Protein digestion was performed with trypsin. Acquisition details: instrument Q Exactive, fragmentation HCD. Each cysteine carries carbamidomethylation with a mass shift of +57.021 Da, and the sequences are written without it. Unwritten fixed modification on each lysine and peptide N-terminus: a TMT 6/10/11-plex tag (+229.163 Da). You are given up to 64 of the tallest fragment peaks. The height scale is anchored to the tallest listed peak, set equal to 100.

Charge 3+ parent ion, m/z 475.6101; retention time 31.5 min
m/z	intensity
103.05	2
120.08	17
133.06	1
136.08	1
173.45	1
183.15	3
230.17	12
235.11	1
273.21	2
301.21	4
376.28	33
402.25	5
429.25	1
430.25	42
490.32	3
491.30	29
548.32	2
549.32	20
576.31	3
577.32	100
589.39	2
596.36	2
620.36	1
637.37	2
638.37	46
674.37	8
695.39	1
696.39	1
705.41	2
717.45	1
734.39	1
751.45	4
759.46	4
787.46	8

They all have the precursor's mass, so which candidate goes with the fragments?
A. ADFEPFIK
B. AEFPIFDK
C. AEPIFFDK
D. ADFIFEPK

Answer: B, AEFPIFDK. Totals of matched b and y ions: 2 for A, 9 for B, 6 for C and 2 for D.

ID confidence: confident
Annotation: imm(F) 120.08, intact tag 230.17, a1 273.21, b1 301.21, y1 376.28, a2 402.25, b2 430.25, y2 491.30, a3 549.32, b3 577.32, y3-H2O 620.36, y3 638.37, b4 674.37, y4 751.45, a5 759.46, b5 787.46